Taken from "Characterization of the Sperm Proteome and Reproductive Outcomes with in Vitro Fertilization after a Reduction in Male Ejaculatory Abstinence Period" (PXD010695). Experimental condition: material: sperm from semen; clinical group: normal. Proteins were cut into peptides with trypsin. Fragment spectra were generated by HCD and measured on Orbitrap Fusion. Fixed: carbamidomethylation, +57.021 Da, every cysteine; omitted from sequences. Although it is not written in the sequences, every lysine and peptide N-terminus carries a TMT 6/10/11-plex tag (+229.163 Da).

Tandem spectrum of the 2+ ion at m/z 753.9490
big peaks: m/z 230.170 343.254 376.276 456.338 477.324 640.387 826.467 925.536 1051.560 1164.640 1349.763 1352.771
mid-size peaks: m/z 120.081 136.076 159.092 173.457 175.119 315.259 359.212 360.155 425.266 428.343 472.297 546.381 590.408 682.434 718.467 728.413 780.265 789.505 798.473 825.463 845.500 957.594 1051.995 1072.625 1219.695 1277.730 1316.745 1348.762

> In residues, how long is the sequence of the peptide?
10 residues.

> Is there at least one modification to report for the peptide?
Nope.

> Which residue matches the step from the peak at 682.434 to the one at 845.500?
Gap 163.066: tyrosine (Y), residue mass 163.063.

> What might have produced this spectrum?
LIPEYLNFIR
Posterior probability: 0.99

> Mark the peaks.
120.081 = immonium F; 136.076 = immonium Y; 175.119 = y1+; 230.170 = whole tag; 315.259 = a1+; 343.254 = b1+; 428.343 = a2+; 456.338 = b2+; 682.434 = b4+; 825.463 = y6+; 845.500 = b5+; 1051.560 = y8+; 1072.625 = b7+; 1164.640 = y9+; 1219.695 = b8+